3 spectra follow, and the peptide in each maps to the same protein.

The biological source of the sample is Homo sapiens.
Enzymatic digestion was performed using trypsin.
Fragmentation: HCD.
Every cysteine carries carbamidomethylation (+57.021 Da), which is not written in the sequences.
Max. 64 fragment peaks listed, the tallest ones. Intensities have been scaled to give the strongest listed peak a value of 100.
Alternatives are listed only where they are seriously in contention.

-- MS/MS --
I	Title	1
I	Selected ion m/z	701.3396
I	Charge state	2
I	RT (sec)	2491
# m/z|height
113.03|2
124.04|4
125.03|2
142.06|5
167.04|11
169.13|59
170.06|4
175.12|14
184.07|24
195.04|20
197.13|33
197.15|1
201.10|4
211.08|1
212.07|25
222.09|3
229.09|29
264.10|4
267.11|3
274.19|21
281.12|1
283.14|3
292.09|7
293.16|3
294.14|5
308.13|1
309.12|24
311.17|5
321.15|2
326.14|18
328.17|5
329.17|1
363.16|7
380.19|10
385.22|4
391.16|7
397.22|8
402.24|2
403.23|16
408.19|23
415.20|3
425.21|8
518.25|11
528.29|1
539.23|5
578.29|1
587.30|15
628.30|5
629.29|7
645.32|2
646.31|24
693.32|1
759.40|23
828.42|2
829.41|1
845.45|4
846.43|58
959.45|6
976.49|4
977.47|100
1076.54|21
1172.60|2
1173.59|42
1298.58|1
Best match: NNPVMSLQDQ(deam)VR
Confidence: 0.99
Other possibilities: -
Peak assignments:
169.13,int PV-CO
175.12,y_1
197.13,int PV
201.10,a_2
211.08,b_2-H2O
212.07,b_2-NH3
229.09,b_2
274.19,y_2
308.13,b_3-H2O
309.12,b_3-NH3
311.17,int NPV
326.14,b_3
328.17,int PVM
385.22,y_3-H2O
403.23,y_3
408.19,b_4-NH3
415.20,int PVMS
425.21,b_4
518.25,y_4
528.29,int PVMSL
539.23,b_5-NH3
578.29,y_10-H2O 2+
587.30,y_10 2+
628.30,y_5-H2O
629.29,y_5-NH3
646.31,y_5
759.40,y_6
828.42,y_7-H2O
829.41,y_7-NH3
846.43,y_7
959.45,y_8-H2O
977.47,y_8
1076.54,y_9
1173.59,y_10

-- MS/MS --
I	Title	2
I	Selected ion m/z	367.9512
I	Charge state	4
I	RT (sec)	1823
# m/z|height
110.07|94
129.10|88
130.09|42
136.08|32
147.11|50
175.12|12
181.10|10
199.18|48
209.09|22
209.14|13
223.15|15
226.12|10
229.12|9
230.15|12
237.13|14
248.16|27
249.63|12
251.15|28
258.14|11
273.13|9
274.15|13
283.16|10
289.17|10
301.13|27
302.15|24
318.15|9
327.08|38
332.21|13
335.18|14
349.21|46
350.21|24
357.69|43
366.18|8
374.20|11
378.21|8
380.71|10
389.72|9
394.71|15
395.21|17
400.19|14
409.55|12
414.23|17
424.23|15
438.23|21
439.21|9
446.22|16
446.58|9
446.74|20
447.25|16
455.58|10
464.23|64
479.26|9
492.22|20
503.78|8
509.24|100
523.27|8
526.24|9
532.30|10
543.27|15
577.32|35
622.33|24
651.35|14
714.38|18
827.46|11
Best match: NKYHVLHIN(deam)TTK
Confidence: 0.99
Other possibilities: -
Peak assignments:
110.07,imm(H)
129.10,y_1-H2O
130.09,y_1-NH3
136.08,imm(Y)
147.11,y_1
209.14,int HV-CO
223.15,int LH-CO
226.12,b_2-NH3
229.12,int IN(deam)
230.15,y_2-H2O
237.13,int HV
248.16,y_2
251.15,int LH
273.13,int YH-CO
289.17,y_5 2+
301.13,int YH
349.21,y_3
350.21,int HVL
357.69,y_6 2+
366.18,int HIN(deam)
374.20,b_9 3+
378.21,b_6 2+
400.19,int YHV
409.55,y_10 3+
414.23,y_7 2+
438.23,b_7-NH3 2+
446.22,y_4-H2O
446.74,b_7 2+
464.23,y_4
479.26,int LHIN(deam)
526.24,b_4-NH3
532.30,y_9 2+
543.27,b_4
577.32,y_5
714.38,y_6
827.46,y_7

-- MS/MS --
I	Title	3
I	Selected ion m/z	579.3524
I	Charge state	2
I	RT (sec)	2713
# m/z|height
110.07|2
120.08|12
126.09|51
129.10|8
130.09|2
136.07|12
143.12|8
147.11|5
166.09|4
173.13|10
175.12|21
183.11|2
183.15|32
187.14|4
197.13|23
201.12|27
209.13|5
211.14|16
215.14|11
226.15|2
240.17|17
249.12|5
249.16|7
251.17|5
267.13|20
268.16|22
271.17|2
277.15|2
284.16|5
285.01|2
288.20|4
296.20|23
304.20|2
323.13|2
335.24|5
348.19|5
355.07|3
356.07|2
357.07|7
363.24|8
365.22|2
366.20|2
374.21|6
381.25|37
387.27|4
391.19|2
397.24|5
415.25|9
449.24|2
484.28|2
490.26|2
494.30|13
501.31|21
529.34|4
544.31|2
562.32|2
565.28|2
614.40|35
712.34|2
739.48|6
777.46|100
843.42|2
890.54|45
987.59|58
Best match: (ac)-KPIYINVIR
Confidence: 0.95
Other possibilities: -
Peak assignments:
136.07,imm(Y)
143.12,a_1
175.12,y_1
183.15,int PI-CO
211.14,int PI
240.17,a_2
249.16,int IY-CO
268.16,b_2
271.17,y_2-NH3
277.15,int IY
288.20,y_2
363.24,b_3-H2O
374.21,int PIY
381.25,b_3
387.27,y_3
391.19,int YIN
484.28,y_4-NH3
490.26,int YINV
494.30,y_8 2+
501.31,y_4
544.31,b_4
614.40,y_5
777.46,y_6
890.54,y_7
987.59,y_8

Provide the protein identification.
Heparan sulfate 2-O-sulfotransferase 1 (HS2ST1, Q7LGA3).

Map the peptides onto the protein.
NKYHVLHINTTK (100-111), NNPVMSLQDQVR (112-123), KPIYINVIR (156-164).

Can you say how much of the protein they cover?
Residues covered: 33; residues in the protein: 356; coverage: 9%.